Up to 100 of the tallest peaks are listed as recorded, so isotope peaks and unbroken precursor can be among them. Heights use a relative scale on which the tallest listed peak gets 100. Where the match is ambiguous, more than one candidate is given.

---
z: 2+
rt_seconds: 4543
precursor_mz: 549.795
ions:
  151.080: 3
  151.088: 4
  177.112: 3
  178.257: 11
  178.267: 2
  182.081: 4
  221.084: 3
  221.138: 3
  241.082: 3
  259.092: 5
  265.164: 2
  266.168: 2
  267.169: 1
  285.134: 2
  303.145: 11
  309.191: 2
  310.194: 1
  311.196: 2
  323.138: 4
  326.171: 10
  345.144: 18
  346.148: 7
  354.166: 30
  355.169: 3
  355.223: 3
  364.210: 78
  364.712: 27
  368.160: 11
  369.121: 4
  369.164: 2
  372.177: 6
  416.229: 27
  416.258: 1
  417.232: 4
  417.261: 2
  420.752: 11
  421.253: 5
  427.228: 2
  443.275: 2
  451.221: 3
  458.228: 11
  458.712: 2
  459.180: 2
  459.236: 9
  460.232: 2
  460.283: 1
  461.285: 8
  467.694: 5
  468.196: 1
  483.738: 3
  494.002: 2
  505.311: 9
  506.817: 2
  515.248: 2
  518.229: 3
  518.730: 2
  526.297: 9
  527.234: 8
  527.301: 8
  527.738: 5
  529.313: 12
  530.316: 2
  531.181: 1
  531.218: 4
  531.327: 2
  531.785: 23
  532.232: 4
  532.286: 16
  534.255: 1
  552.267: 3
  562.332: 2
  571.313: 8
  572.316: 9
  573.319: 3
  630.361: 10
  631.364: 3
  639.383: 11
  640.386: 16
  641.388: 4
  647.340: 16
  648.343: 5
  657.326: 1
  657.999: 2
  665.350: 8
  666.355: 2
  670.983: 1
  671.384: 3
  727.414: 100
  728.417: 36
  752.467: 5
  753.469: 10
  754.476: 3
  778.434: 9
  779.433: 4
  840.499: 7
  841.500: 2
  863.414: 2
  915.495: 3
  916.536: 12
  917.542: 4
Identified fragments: 241.082 b2-H2O, 259.092 b2, 285.134 y2-H2O, 303.145 y2, 354.166 b3-H2O, 355.169 b3-H2O 13C, 364.210 y6²⁺, 364.712 y6²⁺ 13C, 372.177 b3, 416.229 y3, 417.232 y3 13C, 420.752 y7²⁺, 421.253 y7²⁺ 13C, 451.221 b4-H2O, 529.313 y4, 530.316 y4 13C, 552.267 b5-H2O, 562.332 int. PTLLH, 630.361 y5, 631.364 y5 13C, 665.350 b6-H2O, 666.355 b6-H2O 13C, 727.414 y6, 728.417 y6 13C, 778.434 b7-H2O, 779.433 b7-H2O 13C, 840.499 y7, 841.500 y7 13C, 915.495 b8-H2O
Suggested sequence: EELPTLLHF
Confidence in the match: 0.99
Next best: none in contention
Molecular formula: C52H79N11O15
Calculated mass: 1097.5757 Da
Protein: Phosphoinositide 3-kinase adapter protein 1 (PIK3AP1, Q6ZUJ8)
Position in protein: 334-342
Neutral mass: 1097.575 Da

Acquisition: Source organism: Homo sapiens. Experimental condition: material: brain tumor tissue; clinical group: medulloblastoma; extract: HLA class I immunoprecipitation (W6/32). Which protease was used? None; the peptides were measured undigested. Fragmentation by CID; spectra measured on Orbitrap Fusion Lumos.